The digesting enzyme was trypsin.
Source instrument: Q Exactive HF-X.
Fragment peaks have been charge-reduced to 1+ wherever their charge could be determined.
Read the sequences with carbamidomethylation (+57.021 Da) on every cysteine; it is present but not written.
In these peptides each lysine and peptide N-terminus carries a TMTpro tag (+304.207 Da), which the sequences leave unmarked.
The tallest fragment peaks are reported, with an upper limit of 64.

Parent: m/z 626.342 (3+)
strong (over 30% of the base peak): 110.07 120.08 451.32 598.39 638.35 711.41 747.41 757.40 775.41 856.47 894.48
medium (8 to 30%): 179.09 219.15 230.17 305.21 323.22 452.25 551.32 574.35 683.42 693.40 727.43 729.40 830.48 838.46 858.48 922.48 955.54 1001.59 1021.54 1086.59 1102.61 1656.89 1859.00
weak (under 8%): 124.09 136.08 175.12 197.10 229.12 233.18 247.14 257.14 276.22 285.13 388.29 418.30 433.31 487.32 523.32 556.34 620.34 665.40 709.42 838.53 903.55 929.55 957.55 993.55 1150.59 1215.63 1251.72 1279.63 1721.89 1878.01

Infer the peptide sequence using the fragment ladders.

The precursor at m/z 626.342, charge 3+, has a neutral mass of 1876.004 Da.

Here is the y series, read from the C-terminus and starting from water plus a proton (19.018):
y1 451.32: +432.30 = K(+304.21)
y2 598.39: +147.07 = F
y3 727.43: +129.04 = E
y4 856.47: +129.04 = E
y5 955.54: +99.07 = V
y6 1102.61: +147.07 = F
Going from the last y ion to the whole peptide (MH+): 774.40 = a stretch of undetermined residues

b series, reading in from the N-terminus, initial value a proton (1.007):
b1 452.25: +451.24 = M(+15.99) with the terminal +304.21
b2 551.32: +99.07 = V
b3 638.35: +87.03 = S
b4 775.41: +137.06 = H
b5 922.48: +147.07 = F
b6 1021.54: +99.06 = V
b7 1150.59: +129.05 = E
b8 1279.63: +129.04 = E
Taking water and the last b ion from MH+ leaves 579.37 = a gap (could be F + K(+304.21), in either order)

The matched peptide is M(ox)VSHFVEEFK, calculated mass 1876.005 Da.

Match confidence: confident
Interpreted peaks:
110.07  imm H
775.41  b4
747.41  a4
711.41  b4-CH4SO
451.32  y1
856.47  y4
120.08  imm F
638.35  b3
757.40  b4-H2O
598.39  y2
894.48  a5
922.48  b5
574.35  b3-CH4SO
955.54  y5
727.43  y3
858.48  b5-CH4SO
551.32  b2
305.21  whole tag
219.15  internal-FV-CO
452.25  b1
838.46  y4-H2O
1086.59  b7-CH4SO
1102.61  y6
1021.54  b6
1150.59  b7
957.55  b6-CH4SO
487.32  b2-CH4SO
433.31  y1-H2O
709.42  y3-H2O
1215.63  b8-CH4SO
993.55  a6
257.14  internal-HF-CO
620.34  y7++
247.14  internal-FV
1279.63  b8
523.32  a2
285.13  internal-HF
229.12  internal-VE